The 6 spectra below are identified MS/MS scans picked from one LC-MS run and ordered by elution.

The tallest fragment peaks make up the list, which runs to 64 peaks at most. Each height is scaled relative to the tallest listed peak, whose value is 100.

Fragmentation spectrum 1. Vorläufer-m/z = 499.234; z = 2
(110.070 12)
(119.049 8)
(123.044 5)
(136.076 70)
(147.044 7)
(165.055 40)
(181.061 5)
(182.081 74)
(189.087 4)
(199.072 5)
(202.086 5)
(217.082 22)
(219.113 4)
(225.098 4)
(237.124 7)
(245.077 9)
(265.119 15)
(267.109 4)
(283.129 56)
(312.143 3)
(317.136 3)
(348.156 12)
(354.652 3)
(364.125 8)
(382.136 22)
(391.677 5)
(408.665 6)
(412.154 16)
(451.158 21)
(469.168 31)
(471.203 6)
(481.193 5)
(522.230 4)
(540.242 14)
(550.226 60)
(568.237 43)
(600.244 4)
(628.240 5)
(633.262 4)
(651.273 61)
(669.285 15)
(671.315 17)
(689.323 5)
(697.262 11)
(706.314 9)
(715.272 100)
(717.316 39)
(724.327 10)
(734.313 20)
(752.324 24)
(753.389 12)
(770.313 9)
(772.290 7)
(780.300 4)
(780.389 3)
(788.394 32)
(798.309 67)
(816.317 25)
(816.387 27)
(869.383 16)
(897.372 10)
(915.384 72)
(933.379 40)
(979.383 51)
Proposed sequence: DETRTNVY
Confidence: 90%
Modifications: none; Chemical formula: C41H64N12O17; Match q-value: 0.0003; From protein: Rab11 family-interacting protein 4 (RAB11FIP4, Q86YS3); Order not fixed by the main ion series: D1-E2, T3-N6
Ions assigned:
- Imm-Y, 136.076
- y1, 182.081
- a2, 217.082
- b2, 245.077
- a6, 689.323
- b6, 717.316
- y6, 753.389
- a7, 788.394
- b7, 816.387
Likely also present: DEHSVM[Oxidation]TY (2+), giving y2 283.129, b3 382.136, b4 469.168, b5 568.237, b6 715.272, b7 816.317

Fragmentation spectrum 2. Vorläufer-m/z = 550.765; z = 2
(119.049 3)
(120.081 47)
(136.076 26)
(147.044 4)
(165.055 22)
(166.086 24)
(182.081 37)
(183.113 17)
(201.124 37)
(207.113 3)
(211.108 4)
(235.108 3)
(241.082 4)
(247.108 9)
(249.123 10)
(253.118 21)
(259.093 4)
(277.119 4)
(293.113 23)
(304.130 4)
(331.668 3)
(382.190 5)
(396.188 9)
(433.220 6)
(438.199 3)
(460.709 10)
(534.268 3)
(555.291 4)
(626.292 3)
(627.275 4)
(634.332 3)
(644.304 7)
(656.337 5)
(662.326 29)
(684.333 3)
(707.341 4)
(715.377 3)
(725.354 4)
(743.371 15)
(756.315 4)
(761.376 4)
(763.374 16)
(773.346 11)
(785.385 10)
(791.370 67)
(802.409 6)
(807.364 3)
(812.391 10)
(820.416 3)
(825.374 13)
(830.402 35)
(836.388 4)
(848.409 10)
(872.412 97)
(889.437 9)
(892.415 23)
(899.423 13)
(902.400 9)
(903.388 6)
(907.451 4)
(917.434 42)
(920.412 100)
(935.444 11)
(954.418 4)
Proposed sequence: EVSTRTSSSF
Confidence: 99%
Modifications: none; Chemical formula: C45H73N13O19; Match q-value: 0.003; From protein: Multifunctional protein CAD (CAD, P27708); Order not fixed by the main ion series: E1-V2, R5-S7
Ions assigned:
- Imm-F, 120.081
- y1, 166.086
- a2, 201.124
- b2-H2O, 211.108
- y2-H2O, 235.108
- y2, 253.118
- b5-H2O, 555.291
- b6-H2O, 656.337
- y6, 684.333
- b7-H2O, 743.371
- b7, 761.376
- y7, 785.385
- a8, 820.416
- b8-H2O, 830.402
- b8, 848.409
- y8, 872.412
- a9, 907.451
- b9-H2O, 917.434
- b9, 935.444
Likely also present: FERTQEEY (2+), giving y1 182.081, b2 277.119, b3 433.220, b4 534.268, b5 662.326, b6 791.370, y6 825.374, b7 920.412, y7 954.418

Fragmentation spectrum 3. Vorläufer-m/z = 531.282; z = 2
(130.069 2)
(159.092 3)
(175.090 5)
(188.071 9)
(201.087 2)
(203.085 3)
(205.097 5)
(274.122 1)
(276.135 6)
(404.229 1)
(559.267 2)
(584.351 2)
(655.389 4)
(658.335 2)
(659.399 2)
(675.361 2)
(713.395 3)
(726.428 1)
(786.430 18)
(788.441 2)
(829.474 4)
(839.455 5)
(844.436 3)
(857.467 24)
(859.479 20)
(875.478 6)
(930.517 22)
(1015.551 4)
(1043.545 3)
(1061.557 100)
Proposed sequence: MAAERVKAW
Confidence: 99%
Modifications: none; Chemical formula: C47H76N14O12S; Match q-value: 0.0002; From protein: Nurim (NRM, Q8IXM6); Order not fixed by the main ion series: none
Ions assigned:
- Imm-W, 159.092
- a2, 175.090
- int. AE, 201.087
- b2, 203.085
- y1, 205.097
- b3, 274.122
- y2, 276.135
- y3, 404.229
- b5, 559.267
- b6, 658.335
- y5, 659.399
- b7, 786.430
- y6, 788.441
- a8, 829.474
- b8-H2O, 839.455
- b8, 857.467
- y7, 859.479
- y8, 930.517
- precursor, 1061.557

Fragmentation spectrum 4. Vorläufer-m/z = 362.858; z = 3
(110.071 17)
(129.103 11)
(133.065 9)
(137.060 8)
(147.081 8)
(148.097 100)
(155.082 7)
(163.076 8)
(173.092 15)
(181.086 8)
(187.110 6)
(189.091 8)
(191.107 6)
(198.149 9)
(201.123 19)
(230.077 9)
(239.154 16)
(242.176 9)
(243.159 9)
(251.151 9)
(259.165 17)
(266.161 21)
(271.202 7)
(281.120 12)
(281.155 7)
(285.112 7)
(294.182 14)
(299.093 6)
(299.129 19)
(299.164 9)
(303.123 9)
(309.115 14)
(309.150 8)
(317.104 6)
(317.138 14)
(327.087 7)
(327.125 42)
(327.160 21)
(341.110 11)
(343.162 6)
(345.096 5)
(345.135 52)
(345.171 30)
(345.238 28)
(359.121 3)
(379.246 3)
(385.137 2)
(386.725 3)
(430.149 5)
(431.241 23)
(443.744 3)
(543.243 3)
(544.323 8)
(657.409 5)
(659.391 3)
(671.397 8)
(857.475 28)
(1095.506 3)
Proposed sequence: AEDNLIHKF
Confidence: 90%
Modifications: none; Chemical formula: C49H75N13O15; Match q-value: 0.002; From protein: NACHT, LRR and PYD domains-containing protein 2 (NLRP2, Q9NX02); Order not fixed by the main ion series: A1-E2, D3-N4, K8-F9
Ions assigned:
- Imm-H, 110.071
- a2, 173.092
- y2, 294.182
- y3, 431.241
- y7++, 443.744
- b5, 543.243
- y4, 544.323
- y5, 657.409

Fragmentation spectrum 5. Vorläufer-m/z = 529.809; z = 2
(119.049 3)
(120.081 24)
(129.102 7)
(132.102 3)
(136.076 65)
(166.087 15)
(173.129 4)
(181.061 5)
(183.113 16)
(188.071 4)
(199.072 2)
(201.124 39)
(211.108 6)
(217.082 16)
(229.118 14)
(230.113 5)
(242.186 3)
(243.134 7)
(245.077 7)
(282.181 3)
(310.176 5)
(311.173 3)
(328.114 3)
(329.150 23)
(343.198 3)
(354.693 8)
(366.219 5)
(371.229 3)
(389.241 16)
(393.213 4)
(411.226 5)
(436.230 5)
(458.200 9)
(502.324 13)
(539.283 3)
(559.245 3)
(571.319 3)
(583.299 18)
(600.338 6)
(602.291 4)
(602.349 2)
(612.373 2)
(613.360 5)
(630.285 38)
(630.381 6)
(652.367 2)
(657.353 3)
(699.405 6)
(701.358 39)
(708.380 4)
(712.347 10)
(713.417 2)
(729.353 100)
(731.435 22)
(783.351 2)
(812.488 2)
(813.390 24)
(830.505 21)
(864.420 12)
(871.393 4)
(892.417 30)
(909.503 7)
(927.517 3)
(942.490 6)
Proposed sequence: EVVTQIKEL
Confidence: 99%
Modifications: none; Chemical formula: C47H83N11O16; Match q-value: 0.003; From protein: SCAN domain-containing protein 3 (SCAND3, Q6R2W3); Order not fixed by the main ion series: E1-V2, K7-E8
Ions assigned:
- y1, 132.102
- a2, 201.124
- b2-H2O, 211.108
- b2, 229.118
- y2-H2O, 243.134
- b3-H2O, 310.176
- int. TQI, 343.198
- y6++, 366.219
- y3-H2O, 371.229
- y3, 389.241
- b4-H2O, 411.226
- y4, 502.324
- b5-H2O, 539.283
- y5-H2O, 612.373
- y5-NH3, 613.360
- y5, 630.381
- b6-H2O, 652.367
- y6-H2O, 713.417
- y6, 731.435
- y7-H2O, 812.488
- y7, 830.505
- b8-H2O, 909.503
- b8, 927.517
Likely also present: DETEFRNF (2+), giving y1 166.087, b2 245.077, y3 436.230, y4 583.299, y5 712.347, y6 813.390

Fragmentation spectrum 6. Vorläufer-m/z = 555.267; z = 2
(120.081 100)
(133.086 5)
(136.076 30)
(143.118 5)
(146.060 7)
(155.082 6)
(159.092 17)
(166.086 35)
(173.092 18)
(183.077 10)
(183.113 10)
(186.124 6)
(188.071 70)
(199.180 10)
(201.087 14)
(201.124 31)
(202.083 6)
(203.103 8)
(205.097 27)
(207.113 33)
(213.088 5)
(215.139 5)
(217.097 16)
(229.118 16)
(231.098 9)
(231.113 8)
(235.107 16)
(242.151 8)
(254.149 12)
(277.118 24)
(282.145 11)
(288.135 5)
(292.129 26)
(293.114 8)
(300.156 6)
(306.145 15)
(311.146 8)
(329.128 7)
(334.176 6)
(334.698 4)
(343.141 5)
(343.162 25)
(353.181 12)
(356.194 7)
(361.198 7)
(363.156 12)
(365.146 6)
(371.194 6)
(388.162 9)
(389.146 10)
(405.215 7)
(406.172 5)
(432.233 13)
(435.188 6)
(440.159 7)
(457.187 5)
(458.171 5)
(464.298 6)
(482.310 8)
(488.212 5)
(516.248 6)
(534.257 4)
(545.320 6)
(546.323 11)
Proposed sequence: EAVAYAVNSW
Confidence: 99%
Modifications: none; Chemical formula: C51H72N12O16; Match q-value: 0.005; From protein: Antigen peptide transporter 1 (TAP1, Q03518); Order not fixed by the main ion series: E1-A2, A6-V7
Ions assigned:
- Imm-Y, 136.076
- Imm-W, 159.092
- a2, 173.092
- b2-H2O, 183.077
- b2, 201.087
- y1, 205.097
- int. AVA, 242.151
- b3-H2O, 282.145
- y2, 292.129
- b3, 300.156
- int. VAY, 334.176
- b4-H2O, 353.181
- b4, 371.194
- y3-H2O, 388.162
- y3-NH3, 389.146
- int. AVAY, 405.215
- y3, 406.172
- y4-NH3, 488.212
- b5-H2O, 516.248
- b5, 534.257
Likely also present: FSAEQIARW (2+), giving b2 235.107, b3 306.145, y2 361.198, y3 432.233, b4 435.188, y4 545.320

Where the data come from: Organism: Homo sapiens. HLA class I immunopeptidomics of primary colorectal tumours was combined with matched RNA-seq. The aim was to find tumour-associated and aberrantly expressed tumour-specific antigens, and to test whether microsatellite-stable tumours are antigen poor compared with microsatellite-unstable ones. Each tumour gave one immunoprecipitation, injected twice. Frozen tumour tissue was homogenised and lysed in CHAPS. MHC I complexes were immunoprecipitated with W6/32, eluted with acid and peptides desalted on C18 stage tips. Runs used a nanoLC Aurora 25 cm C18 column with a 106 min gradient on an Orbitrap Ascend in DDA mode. The sample: material: primary tumor tissue (large intestine); clinical group: colorectal adenocarcinoma; extract: HLA class I peptides (W6/32 immunoprecipitation). Was there a digestion step? No, the peptides were measured without protease treatment. Instrument: Orbitrap Ascend.